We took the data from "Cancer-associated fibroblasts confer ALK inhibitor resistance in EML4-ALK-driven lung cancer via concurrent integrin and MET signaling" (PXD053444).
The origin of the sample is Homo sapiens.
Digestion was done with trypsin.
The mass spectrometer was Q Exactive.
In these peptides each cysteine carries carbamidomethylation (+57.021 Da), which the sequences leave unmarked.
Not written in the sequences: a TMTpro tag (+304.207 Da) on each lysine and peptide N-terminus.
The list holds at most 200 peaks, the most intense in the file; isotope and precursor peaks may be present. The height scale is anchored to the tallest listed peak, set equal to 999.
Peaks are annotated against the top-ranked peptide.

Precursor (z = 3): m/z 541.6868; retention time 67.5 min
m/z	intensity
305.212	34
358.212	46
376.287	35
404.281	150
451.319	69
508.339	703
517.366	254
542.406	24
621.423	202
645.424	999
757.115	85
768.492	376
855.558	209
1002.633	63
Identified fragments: 451.319 (y(1) +K), 508.339 (y(2) +G), 621.423 (y(3) +L), 768.492 (y(4) +F), 404.281 (b(1) +V), 517.366 (b(2) +I), 645.424 (b(3) +Q), 855.558 (b(5) +PI), 1002.633 (b(6) +F), 376.287 (a(1)), 358.212 (int(PIF)), 305.212 (whole tag)
Suggested sequence: VIQPIFLGK
Probability: 0.99
PTMs: only the fixed ones
Calculated monoisotopic mass: 1622.0416 Da
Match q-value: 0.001
Taxon: Homo sapiens
Neutral mass: 1622.039 Da
Order not shown by the fragments: P4-I5